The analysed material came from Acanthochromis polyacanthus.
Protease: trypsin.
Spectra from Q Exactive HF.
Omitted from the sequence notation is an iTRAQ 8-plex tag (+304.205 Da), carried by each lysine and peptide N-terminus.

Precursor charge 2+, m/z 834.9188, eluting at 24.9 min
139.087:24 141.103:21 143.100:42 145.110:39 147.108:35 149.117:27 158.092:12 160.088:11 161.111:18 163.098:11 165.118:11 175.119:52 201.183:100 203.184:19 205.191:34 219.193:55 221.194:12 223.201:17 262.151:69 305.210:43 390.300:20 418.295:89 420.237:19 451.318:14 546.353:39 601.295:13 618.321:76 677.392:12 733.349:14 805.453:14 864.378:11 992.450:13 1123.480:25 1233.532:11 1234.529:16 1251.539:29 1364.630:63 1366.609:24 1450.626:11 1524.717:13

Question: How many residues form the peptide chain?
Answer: Residue count: 11.

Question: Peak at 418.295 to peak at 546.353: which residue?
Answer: Between the peaks lies a gap of 128.058, matching glutamine (Q), for which the residue mass is 128.059.

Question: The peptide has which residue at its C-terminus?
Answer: The residue is arginine (R).

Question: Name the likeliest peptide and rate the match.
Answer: LQMQMDNLESR - secure

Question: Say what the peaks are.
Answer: 418.295 (b1), 618.321 (y5), 262.151 (y2), 175.119 (y1), 305.210 (whole tag), 546.353 (b2), 1251.539 (y10), 1123.480 (y9), 390.300 (a1), 1234.529 (y10-NH3), 805.453 (b4), 733.349 (y6), 992.450 (y8), 601.295 (y5-NH3), 677.392 (b3), 158.092 (y1-NH3), 864.378 (y7), 1233.532 (y10-H2O)

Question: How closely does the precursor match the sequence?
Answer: Theoretical m/z 834.9212; mass error -2.8 ppm.

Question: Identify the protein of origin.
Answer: Plexin A4 (A0A3Q1EPL8), residues 1295 to 1305 (shared; other genes: 4).

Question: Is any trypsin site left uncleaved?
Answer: No, none.

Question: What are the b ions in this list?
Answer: b1, b2, b3 and b4.